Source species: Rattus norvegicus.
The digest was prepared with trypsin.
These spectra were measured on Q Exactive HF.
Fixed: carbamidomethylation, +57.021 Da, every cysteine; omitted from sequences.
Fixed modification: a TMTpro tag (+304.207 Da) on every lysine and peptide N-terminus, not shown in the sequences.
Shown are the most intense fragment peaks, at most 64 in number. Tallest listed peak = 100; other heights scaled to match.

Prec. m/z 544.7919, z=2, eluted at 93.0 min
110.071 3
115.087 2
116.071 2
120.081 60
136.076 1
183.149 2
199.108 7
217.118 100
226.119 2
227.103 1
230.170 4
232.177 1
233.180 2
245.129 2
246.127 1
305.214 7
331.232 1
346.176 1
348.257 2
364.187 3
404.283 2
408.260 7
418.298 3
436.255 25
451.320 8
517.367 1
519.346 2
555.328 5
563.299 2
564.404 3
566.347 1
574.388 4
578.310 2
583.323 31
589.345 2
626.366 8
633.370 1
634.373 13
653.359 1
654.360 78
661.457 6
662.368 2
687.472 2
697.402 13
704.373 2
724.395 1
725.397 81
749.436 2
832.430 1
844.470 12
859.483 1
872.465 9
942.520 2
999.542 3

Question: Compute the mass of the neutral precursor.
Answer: From (m/z − 1.00728) × 2 we get 1087.569 Da.

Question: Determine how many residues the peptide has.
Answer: 7 amino acid residues.

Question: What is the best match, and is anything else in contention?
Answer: MFAAFPT - high

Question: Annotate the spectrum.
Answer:
  217.118 y2 +PT
  364.187 y3 +F
  436.255 b1 +M
  583.323 b2 +F
  654.360 b3 +A
  725.397 b4 +A
  872.465 b5 +F
  199.108 y2-H2O
  346.176 y3-H2O
  408.260 a1
  555.328 a2
  626.366 a3
  697.402 a4
  844.470 a5
  245.129 int(FP)
  120.081 immonium F
  305.214 intact tag

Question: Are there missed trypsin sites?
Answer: None were missed.

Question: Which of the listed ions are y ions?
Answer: y2 and y3.